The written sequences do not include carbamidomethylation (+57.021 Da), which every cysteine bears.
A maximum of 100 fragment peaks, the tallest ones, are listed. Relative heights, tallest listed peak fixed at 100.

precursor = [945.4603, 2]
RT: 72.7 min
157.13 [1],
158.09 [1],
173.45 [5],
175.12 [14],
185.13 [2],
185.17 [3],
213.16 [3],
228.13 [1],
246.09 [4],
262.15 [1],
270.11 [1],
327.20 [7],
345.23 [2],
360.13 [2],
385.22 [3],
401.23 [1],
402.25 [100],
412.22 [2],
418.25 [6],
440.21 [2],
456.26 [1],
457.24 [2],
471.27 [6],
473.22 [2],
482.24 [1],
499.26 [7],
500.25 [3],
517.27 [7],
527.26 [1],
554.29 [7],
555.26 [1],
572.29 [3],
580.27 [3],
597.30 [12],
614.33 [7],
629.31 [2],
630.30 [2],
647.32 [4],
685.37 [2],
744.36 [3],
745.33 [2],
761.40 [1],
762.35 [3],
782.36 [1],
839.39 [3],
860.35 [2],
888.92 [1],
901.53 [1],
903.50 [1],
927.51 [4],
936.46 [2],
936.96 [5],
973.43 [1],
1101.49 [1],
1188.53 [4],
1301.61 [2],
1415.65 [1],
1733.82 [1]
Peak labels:
175.12 y1 +R
418.25 y3 +SR
647.32 y5 +ND
762.35 y6 +D
782.36 y13²⁺
839.39 y14²⁺ +N
888.92 y15²⁺ +V
213.16 b2 +IV
327.20 b3 +N
572.29 b5 +MN
685.37 b6 +L
158.09 y1-NH3
401.23 y3-NH3
629.31 y5-H2O
630.30 y5-NH3
745.33 y6-NH3
860.35 y7-NH3
973.43 y8-NH3
1101.49 y9-NH3
1188.53 y10-NH3
1301.61 y11-NH3
1415.65 y12-NH3
555.26 b5-NH3
185.17 a2
936.46 precursor-H2O²⁺
936.96 precursor-NH3²⁺
360.13 internal NMN
473.22 internal NMNL
Match: IVNMNLSQLDDNDSRR (very high, 99%)
Modifications: none | Calculated mass: 1888.9061 Da | Precursor mass error: -0.0 ppm | Matched intensity: 29% | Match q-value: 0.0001 | Protein match: Cell division protein SepF (HMPREF0397_0089, D5RA54) | Protein's organism: Fusobacterium nucleatum

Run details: Organism: Fusobacterium nucleatum subsp. nucleatum ATCC 23726. Sample conditions: strain: ATCC 23726; material: cells; genome: NZ_CP028109.1. Enzymatic digestion was performed using trypsin. Recorded with HCD fragmentation (instrument: Orbitrap Fusion).